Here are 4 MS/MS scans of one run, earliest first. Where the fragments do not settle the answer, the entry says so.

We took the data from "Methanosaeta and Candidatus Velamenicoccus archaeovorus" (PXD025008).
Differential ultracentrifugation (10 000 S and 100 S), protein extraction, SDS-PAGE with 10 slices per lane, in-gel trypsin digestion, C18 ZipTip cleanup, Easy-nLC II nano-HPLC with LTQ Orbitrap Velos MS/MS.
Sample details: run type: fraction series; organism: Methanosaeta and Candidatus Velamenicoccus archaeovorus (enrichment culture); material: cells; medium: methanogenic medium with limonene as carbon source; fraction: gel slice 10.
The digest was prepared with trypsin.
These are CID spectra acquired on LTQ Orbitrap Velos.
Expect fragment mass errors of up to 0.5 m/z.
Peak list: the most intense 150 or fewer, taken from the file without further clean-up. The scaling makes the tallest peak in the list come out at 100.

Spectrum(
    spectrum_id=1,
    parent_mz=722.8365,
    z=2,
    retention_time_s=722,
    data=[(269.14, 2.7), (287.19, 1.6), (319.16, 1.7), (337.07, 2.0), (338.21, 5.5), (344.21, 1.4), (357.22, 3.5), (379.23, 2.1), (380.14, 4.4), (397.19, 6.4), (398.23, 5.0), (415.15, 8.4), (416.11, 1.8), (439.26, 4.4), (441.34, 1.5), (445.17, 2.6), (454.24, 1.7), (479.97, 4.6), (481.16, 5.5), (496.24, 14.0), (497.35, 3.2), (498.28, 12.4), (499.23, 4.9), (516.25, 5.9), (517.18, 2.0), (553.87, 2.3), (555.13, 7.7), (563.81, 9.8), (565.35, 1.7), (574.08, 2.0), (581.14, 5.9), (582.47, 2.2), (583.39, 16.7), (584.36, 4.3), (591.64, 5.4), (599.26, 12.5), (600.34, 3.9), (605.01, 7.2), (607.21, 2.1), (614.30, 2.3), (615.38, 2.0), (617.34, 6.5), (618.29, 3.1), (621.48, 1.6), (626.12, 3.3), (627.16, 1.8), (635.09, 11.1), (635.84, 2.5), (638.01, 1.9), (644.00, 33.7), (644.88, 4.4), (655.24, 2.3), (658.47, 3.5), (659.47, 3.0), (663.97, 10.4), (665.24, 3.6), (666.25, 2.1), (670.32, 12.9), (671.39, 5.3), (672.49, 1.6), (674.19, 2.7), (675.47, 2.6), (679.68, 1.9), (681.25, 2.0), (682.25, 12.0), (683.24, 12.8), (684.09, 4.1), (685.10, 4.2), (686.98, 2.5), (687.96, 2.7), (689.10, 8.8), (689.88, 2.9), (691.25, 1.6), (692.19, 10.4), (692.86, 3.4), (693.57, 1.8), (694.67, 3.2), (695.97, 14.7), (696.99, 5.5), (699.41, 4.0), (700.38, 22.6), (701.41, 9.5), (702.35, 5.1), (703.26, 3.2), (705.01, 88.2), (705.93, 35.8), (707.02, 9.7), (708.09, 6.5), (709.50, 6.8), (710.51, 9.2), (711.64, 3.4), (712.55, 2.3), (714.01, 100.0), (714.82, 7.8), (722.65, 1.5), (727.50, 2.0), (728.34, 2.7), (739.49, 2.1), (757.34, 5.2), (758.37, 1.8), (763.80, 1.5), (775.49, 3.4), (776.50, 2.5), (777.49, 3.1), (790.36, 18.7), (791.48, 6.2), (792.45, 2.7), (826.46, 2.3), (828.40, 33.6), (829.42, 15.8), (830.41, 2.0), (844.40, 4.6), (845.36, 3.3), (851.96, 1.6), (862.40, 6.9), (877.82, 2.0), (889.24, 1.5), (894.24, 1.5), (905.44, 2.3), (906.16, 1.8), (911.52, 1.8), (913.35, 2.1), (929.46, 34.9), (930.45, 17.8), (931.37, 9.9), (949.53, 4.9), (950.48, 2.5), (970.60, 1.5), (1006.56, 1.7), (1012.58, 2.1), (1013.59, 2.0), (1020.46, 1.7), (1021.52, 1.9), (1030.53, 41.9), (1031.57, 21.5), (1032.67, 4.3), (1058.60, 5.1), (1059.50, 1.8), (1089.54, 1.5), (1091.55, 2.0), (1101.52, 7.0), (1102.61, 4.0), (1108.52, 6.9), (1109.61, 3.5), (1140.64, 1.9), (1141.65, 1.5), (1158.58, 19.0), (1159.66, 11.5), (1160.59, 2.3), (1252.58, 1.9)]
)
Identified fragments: none
Best hit: no reliable match

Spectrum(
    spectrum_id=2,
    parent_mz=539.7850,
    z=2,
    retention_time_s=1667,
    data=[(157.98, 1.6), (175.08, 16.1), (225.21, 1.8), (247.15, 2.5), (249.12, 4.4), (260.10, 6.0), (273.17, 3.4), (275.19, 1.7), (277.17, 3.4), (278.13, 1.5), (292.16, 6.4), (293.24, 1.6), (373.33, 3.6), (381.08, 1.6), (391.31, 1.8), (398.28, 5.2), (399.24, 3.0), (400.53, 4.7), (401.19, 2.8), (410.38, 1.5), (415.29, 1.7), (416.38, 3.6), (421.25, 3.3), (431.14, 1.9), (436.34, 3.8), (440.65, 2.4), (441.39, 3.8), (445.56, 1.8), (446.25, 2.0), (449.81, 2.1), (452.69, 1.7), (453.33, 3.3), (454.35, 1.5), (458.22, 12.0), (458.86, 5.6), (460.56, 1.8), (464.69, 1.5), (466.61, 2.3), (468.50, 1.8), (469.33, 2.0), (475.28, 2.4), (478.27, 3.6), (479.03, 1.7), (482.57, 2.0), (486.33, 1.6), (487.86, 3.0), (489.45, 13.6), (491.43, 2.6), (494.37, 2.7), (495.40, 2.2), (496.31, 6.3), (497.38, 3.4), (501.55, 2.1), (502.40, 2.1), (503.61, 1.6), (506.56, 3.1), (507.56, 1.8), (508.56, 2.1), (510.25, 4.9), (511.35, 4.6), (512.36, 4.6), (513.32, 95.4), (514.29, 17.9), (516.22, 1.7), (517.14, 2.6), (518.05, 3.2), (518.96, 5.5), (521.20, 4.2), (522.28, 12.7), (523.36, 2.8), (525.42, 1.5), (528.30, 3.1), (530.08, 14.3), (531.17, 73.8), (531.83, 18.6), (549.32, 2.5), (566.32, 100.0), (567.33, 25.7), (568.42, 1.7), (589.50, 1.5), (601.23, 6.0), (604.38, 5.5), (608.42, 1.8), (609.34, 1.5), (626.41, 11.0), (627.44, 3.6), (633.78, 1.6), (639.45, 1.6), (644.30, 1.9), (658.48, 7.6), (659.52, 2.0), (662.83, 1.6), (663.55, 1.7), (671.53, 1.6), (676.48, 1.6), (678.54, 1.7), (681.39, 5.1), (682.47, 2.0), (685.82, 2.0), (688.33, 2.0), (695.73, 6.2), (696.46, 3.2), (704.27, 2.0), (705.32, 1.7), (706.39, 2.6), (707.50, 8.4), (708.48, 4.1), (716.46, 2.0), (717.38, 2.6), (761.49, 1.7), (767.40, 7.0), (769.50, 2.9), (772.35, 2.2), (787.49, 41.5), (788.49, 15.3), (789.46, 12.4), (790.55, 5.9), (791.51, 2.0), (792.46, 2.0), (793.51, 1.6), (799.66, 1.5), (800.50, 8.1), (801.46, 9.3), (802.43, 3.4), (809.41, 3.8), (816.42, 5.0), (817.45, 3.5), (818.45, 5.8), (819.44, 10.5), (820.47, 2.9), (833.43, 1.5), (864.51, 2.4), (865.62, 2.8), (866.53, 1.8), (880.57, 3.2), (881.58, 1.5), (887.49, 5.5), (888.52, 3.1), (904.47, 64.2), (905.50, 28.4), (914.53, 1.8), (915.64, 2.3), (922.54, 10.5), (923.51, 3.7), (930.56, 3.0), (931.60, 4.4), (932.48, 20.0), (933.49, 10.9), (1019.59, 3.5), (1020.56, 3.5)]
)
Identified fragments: 566.32 y_4 | 513.32 b_4 | 531.17 precursor-H2O^2 | 904.47 b_7 | 567.33 y_4 iso1 | 514.29 b_4 iso1 | 175.08 y_1 | 789.46 b_6 | 626.41 b_5 | 922.54 y_7 | 496.31 b_4-NH3 | 790.55 b_6 iso1 | 887.49 b_7-NH3 | 398.28 b_3 | 681.39 y_5 | 809.41 y_6 | 923.51 y_7 iso1 | 627.44 b_5 iso1 | 273.17 y_2-NH3 | 453.33 y_3 | 888.52 b_7-NH3 iso1 | 549.32 y_4-NH3 | 682.47 y_5 iso1
Best hit: RIQDLYDR
Assignment confidence: 0.98
Could also be: none close
Mods: none
Mass error: -1.2 ppm
Share of listed intensity explained: 47%
Cleavages seen: 7 of 7
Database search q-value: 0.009

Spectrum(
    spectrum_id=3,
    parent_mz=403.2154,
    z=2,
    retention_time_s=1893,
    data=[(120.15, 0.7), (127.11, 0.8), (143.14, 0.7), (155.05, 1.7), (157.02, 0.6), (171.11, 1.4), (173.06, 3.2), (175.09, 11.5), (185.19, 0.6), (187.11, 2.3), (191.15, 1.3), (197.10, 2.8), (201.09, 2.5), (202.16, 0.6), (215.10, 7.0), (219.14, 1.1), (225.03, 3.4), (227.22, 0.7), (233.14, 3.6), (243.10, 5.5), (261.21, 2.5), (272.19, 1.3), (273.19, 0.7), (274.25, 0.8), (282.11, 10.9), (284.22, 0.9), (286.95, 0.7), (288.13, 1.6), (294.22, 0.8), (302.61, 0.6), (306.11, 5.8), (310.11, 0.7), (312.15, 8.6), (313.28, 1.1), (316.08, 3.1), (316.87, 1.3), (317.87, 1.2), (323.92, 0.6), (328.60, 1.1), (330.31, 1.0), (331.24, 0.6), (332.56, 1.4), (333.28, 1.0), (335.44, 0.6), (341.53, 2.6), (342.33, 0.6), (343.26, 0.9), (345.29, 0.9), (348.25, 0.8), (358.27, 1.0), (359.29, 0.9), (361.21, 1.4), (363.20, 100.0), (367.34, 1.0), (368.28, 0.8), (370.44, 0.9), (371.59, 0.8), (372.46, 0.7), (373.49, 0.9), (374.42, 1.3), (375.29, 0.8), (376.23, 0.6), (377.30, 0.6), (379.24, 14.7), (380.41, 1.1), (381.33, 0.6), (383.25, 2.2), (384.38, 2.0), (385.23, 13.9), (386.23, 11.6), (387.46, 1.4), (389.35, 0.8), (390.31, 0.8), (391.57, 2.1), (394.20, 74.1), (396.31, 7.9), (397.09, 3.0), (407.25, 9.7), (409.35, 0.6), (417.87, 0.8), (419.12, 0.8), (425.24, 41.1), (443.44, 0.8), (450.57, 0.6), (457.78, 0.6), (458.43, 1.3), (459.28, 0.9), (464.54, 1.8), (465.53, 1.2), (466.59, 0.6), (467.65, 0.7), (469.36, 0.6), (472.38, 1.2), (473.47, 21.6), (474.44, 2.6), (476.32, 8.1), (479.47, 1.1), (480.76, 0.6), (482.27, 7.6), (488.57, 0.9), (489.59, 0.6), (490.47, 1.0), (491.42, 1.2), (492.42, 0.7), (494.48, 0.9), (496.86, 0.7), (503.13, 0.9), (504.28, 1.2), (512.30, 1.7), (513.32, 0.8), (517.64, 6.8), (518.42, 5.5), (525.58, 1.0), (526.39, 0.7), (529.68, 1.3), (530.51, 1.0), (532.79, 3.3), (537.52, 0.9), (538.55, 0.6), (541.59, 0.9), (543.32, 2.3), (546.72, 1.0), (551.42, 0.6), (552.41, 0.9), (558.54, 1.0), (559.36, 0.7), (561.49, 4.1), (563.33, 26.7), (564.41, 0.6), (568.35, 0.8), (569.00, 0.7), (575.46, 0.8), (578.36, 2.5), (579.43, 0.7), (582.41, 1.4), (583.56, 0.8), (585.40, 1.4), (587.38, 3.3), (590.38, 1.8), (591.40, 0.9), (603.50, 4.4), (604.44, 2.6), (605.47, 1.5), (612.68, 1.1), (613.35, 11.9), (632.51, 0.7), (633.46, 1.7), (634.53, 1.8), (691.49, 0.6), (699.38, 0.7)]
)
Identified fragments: none
Best hit: unknown

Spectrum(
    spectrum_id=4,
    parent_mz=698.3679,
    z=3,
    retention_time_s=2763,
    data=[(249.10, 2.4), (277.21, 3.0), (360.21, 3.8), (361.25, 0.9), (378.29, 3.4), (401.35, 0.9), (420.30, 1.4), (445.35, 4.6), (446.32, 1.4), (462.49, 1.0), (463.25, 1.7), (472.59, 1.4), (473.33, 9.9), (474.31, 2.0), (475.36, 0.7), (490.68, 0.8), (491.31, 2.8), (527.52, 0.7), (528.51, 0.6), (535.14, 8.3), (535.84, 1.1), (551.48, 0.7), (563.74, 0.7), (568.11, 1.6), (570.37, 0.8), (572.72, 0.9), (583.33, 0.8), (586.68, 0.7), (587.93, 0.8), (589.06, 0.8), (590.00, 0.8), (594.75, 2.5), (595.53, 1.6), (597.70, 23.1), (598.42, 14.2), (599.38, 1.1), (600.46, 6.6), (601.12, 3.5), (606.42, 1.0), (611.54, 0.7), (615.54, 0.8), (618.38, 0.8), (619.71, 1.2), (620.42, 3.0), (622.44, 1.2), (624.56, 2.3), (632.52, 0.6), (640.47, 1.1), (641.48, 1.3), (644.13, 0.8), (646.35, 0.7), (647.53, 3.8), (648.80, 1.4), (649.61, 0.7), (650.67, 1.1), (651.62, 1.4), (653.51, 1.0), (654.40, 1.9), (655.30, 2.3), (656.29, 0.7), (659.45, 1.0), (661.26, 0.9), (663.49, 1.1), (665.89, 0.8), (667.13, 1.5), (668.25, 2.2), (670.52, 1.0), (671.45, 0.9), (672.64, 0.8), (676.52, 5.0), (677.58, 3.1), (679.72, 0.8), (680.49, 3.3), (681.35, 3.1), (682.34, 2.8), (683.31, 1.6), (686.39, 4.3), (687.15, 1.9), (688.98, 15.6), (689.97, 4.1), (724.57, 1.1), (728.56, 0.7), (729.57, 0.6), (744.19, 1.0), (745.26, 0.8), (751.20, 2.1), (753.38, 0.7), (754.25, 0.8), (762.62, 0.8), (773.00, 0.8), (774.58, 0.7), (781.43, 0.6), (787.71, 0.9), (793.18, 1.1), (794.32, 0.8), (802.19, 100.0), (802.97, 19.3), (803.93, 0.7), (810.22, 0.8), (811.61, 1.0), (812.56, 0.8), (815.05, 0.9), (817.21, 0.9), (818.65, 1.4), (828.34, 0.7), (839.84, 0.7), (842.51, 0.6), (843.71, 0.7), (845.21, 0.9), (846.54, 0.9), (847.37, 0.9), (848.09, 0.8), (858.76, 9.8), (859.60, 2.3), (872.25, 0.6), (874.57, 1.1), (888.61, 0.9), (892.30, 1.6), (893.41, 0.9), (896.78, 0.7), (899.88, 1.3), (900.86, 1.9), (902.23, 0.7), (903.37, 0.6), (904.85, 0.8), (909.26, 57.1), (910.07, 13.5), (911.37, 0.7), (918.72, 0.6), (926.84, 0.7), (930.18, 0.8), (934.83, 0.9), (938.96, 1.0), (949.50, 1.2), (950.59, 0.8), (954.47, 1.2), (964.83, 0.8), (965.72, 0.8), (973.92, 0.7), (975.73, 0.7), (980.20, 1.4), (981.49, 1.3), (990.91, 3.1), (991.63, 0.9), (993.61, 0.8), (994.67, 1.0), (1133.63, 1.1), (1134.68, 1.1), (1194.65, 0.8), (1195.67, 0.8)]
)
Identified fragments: none
Best hit: no reliable match